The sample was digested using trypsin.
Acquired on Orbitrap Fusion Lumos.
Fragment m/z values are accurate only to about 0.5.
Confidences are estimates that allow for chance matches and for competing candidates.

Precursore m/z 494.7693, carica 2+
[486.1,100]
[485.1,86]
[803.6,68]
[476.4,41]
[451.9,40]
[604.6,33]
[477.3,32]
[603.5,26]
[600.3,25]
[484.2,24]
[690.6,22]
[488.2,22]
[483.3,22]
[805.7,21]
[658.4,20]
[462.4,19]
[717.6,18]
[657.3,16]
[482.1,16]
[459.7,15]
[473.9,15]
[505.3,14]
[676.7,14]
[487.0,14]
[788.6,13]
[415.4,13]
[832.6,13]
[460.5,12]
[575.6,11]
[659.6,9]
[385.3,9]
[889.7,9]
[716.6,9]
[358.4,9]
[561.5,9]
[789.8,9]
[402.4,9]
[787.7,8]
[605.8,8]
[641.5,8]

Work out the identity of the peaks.
486.1  precursor-H2O^2+
604.6  y(6)
484.2  b(5)
717.6  y(7)
505.3  y(5)
832.6  y(8)
385.3  b(4)
889.7  y(9)

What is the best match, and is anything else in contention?
VGDLVDVSGK
Probability: 0.99
Alternative assignments: none

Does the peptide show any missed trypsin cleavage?
None were missed.

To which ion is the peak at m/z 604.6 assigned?
Peak at m/z 604.6, assigned y(6): the last 6 residues (VDVSGK), charge 1+.

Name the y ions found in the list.
y5, y6, y7, y8 and y9.